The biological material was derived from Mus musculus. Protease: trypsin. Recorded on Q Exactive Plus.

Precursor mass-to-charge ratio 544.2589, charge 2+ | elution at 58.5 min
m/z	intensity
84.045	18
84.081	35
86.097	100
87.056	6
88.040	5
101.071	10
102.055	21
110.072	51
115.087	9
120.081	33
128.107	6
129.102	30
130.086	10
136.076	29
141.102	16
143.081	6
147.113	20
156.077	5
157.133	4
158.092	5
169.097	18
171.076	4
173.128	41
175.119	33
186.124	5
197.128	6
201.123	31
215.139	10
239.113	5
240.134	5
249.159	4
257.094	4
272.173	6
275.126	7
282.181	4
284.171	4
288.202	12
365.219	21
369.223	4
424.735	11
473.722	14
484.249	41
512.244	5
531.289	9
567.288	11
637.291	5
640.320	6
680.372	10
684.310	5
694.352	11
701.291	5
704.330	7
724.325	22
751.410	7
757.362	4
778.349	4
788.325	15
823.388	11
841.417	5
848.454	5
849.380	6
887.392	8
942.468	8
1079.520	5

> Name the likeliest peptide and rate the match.
SLVSSYEM(+15.99)R
Chance of being right: 0.99
Next best: none in contention

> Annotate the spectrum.
86.097 (immonium L/I) | 173.128 (a2) | 175.119 (y1) | 201.123 (b2) | 136.076 (immonium Y) | 724.325 (y6-CH4SO) | 102.055 (immonium E) | 84.045 (immonium E-H2O) | 788.325 (y6) | 823.388 (y7-CH4SO) | 887.392 (y7) | 158.092 (y1-NH3) | 637.291 (y5-CH4SO) | 701.291 (y5) | 282.181 (b3-H2O)

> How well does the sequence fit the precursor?
Against the calculated m/z of 544.2581, the error is +1.5 ppm.

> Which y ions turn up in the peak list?
y1, y5, y6 and y7.

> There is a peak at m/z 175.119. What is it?
Ion: y1. m/z: 175.119. Corresponds to the last residue (R), charge 1+.